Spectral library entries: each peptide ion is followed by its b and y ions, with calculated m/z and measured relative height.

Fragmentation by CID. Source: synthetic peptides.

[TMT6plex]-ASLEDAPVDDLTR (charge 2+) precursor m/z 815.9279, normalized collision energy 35
• 1456.737 = 3 b_12
• 1355.689 = 2 b_11
• 1330.649 = 8 y_12
• 1243.616 = 10 y_11
• 1242.605 = 17 b_10
• 1130.532 = 6 y_10
• 1127.578 = 25 b_9
• 1012.551 = 4 b_8
• 1001.490 = 10 y_9
• 913.483 = 1 b_7
• 886.463 = 77 y_8
• 816.430 = 1 b_6
• 745.393 = 100 b_5
• 630.366 = 12 b_4
• 619.305 = 2 y_5
• 504.278 = 30 y_4
• 501.323 = 6 b_3
• 389.251 = 19 y_3
• 388.239 = 6 b_2
• 301.207 = 4 b_1

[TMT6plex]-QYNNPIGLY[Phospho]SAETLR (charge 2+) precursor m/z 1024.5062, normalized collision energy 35
• 1873.893 = 5 b_14
• 1690.784 = 14 y_14
• 1659.762 = 11 b_12
• 1530.719 = 5 b_11
• 1527.720 = 11 y_13
• 1459.682 = 2 b_10
• 1413.677 = 13 y_12
• 1372.650 = 7 b_9
• 1299.634 = 85 y_11
• 1202.582 = 16 y_10
• 1129.620 = 23 b_8
• 1089.498 = 87 y_9
• 1032.476 = 5 y_8
• 1016.536 = 12 b_7
• 959.515 = 71 b_6
• 919.392 = 23 y_7
• 846.431 = 14 b_5
• 845.895 = 2 y_14++
• 749.378 = 100 b_4
• 676.362 = 11 y_6
• 650.321 = 1 y_11++
• 635.335 = 28 b_3
• 601.794 = 1 y_10++
• 589.330 = 3 y_5
• 521.292 = 12 b_2
• 518.293 = 5 y_4
• 389.251 = 12 y_3
• 358.229 = 17 b_1

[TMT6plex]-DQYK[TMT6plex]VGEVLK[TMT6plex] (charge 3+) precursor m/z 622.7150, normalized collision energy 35
• 1377.778 = 2 b_8
• 1278.709 = 1 b_7
• 1149.667 = 2 b_6
• 1092.645 = 3 b_5
• 993.577 = 4 b_4
• 873.561 = 23 y_6
• 774.492 = 77 y_5
• 761.474 = 3 y_9++
• 745.935 = 44 b_9++
• 717.471 = 13 y_4
• 689.393 = 64 b_8++
• 639.858 = 100 b_7++
• 615.913 = 3 y_7++
• 588.428 = 34 y_3
• 575.337 = 30 b_6++
• 546.826 = 76 b_5++
• 497.292 = 71 b_4++
• 489.360 = 51 y_2
• 473.256 = 3 b_2
• 376.276 = 46 y_1
• 359.239 = 1 y_4++
• 345.197 = 1 b_1
• 294.718 = 5 y_3++

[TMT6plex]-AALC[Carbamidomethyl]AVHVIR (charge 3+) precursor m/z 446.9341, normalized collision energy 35
• 854.466 = 2 y_7
• 815.465 = 24 b_6
• 716.396 = 42 b_5
• 694.436 = 16 y_6
• 645.359 = 15 b_4
• 623.399 = 19 y_5
• 582.842 = 9 b_9++
• 526.300 = 16 b_8++
• 524.330 = 100 y_4
• 519.797 = 4 y_9++
• 485.328 = 27 b_3
• 484.279 = 3 y_8++
• 476.765 = 37 b_7++
• 427.737 = 28 y_7++
• 387.271 = 50 y_3
• 372.244 = 10 b_2
• 347.722 = 8 y_6++
• 312.203 = 17 y_5++
• 301.207 = 3 b_1
• 288.203 = 13 y_2
• 262.669 = 48 y_4++
• 175.119 = 10 y_1

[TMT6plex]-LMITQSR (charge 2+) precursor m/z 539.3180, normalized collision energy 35
• 903.517 = 33 b_6
• 816.485 = 41 b_5
• 735.382 = 100 y_6
• 688.427 = 44 b_4
• 604.341 = 32 y_5
• 587.379 = 69 b_3
• 491.257 = 29 y_4
• 474.295 = 70 b_2
• 390.210 = 4 y_3
• 343.254 = 43 b_1
• 262.151 = 3 y_2
• 246.132 = 2 y_4++
• 175.119 = 19 y_1

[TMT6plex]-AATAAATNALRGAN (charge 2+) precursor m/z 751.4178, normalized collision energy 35
• 1241.716 = 2 b_11
• 1201.628 = 16 y_13
• 1130.591 = 17 y_12
• 1085.615 = 11 b_10
• 1029.544 = 15 y_11
• 972.531 = 14 b_9
• 958.506 = 16 y_10
• 901.494 = 14 b_8
• 887.469 = 16 y_9
• 816.432 = 11 y_8
• 787.451 = 14 b_7
• 715.385 = 15 y_7
• 686.403 = 32 b_6
• 685.391 = 100 b_13++
• 649.873 = 12 b_12++
• 621.362 = 65 b_11++
• 615.366 = 33 b_5
• 601.342 = 9 y_6
• 565.799 = 2 y_12++
• 544.329 = 23 b_4
• 530.305 = 4 y_5
• 479.757 = 1 y_10++
• 473.292 = 17 b_3
• 417.220 = 4 y_4
• 372.244 = 16 b_2
• 301.207 = 19 b_1

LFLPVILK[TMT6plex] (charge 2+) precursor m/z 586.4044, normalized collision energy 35
• 911.649 = 3 y_6
• 798.565 = 50 y_5
• 796.533 = 15 b_7
• 701.512 = 3 y_4
• 683.449 = 20 b_6
• 602.444 = 14 y_3
• 570.365 = 10 b_5
• 529.862 = 2 y_7++
• 489.360 = 28 y_2
• 471.297 = 1 b_4
• 456.328 = 40 y_6++
• 399.786 = 100 y_5++
• 376.276 = 29 y_1
• 374.244 = 17 b_3
• 261.160 = 20 b_2

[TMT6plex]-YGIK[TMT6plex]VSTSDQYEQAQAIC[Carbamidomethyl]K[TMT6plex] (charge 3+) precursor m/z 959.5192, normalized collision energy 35
• 1857.885 = 1 y_14
• 1829.969 = 4 b_12
• 1700.926 = 1 b_11
• 1669.805 = 2 y_12
• 1582.773 = 1 y_11
• 1537.863 = 4 b_10
• 1467.746 = 16 y_10
• 1409.804 = 9 b_9
• 1339.688 = 5 y_9
• 1294.777 = 1 b_8
• 1251.141 = 12 b_18++
• 1242.662 = 7 y_18++
• 1214.151 = 1 y_17++
• 1207.745 = 2 b_7
• 1176.624 = 12 y_8
• 1171.126 = 35 b_17++
• 1157.609 = 6 y_16++
• 1114.584 = 36 b_16++
• 1106.697 = 5 b_6
• 1079.065 = 65 b_15++
• 1047.582 = 15 y_7
• 1019.665 = 6 b_5
• 1015.036 = 53 b_14++
• 979.517 = 46 b_13++
• 978.980 = 3 y_15++
• 929.446 = 6 y_14++
• 920.597 = 14 b_4
• 919.523 = 34 y_6
• 915.488 = 68 b_12++
• 885.930 = 3 y_13++
• 850.967 = 24 b_11++
• 848.486 = 33 y_5
• 769.435 = 30 b_10++
• 734.377 = 2 y_10++
• 720.428 = 32 y_4
• 705.406 = 100 b_9++
• 670.348 = 1 y_9++
• 649.390 = 29 y_3
• 647.892 = 3 b_8++
• 604.376 = 6 b_7++
• 563.339 = 4 b_3
• 553.852 = 6 b_6++
• 536.306 = 47 y_2
• 510.336 = 5 b_5++
• 460.265 = 4 y_6++
• 450.255 = 2 b_2
• 424.747 = 2 y_5++
• 393.234 = 2 b_1
• 376.276 = 14 y_1

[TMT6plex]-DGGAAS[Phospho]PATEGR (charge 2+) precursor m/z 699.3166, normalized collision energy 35
• 1223.514 = 2 b_11
• 1166.493 = 3 b_10
• 1053.436 = 10 y_11
• 996.415 = 1 y_10
• 939.393 = 2 y_9
• 936.403 = 4 b_8
• 868.356 = 2 y_8
• 797.319 = 2 y_7
• 768.313 = 2 b_6
• 630.321 = 100 y_6
• 601.314 = 14 b_5
• 533.268 = 2 y_5
• 530.277 = 7 b_4
• 527.222 = 3 y_11++
• 498.711 = 1 y_10++
• 470.200 = 3 y_9++
• 462.231 = 6 y_4
• 459.240 = 3 b_3
• 402.219 = 2 b_2
• 361.183 = 3 y_3
• 345.197 = 14 b_1
• 315.664 = 1 y_6++
• 232.140 = 7 y_2

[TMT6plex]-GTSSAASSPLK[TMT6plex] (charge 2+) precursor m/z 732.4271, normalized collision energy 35
• 1177.663 = 8 y_10
• 1088.578 = 32 b_10
• 1076.615 = 22 y_9
• 989.583 = 20 y_8
• 975.494 = 2 b_9
• 902.551 = 26 y_7
• 878.442 = 52 b_8
• 831.514 = 43 y_6
• 791.410 = 45 b_7
• 760.477 = 51 y_5
• 704.378 = 55 b_6
• 673.445 = 46 y_4
• 633.341 = 43 b_5
• 589.335 = 3 y_10++
• 586.413 = 100 y_3
• 562.303 = 28 b_4
• 489.360 = 6 y_2
• 475.271 = 14 b_3
• 388.239 = 11 b_2
• 376.276 = 61 y_1
• 287.192 = 7 b_1

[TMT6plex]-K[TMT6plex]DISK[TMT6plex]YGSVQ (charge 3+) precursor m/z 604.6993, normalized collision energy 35
• 1225.663 = 1 y_9
• 1110.636 = 11 y_8
• 997.552 = 7 y_7
• 910.520 = 3 y_6
• 833.511 = 26 b_9++
• 815.539 = 1 b_3
• 783.977 = 20 b_8++
• 740.461 = 9 b_7++
• 711.950 = 7 b_6++
• 702.455 = 4 b_2
• 630.418 = 7 b_5++
• 587.428 = 7 b_1
• 555.821 = 100 y_8++
• 553.262 = 6 y_5
• 499.279 = 2 y_7++
• 455.763 = 2 y_6++
• 451.789 = 3 b_4++
• 408.273 = 9 b_3++
• 351.731 = 69 b_2++
• 294.218 = 3 b_1++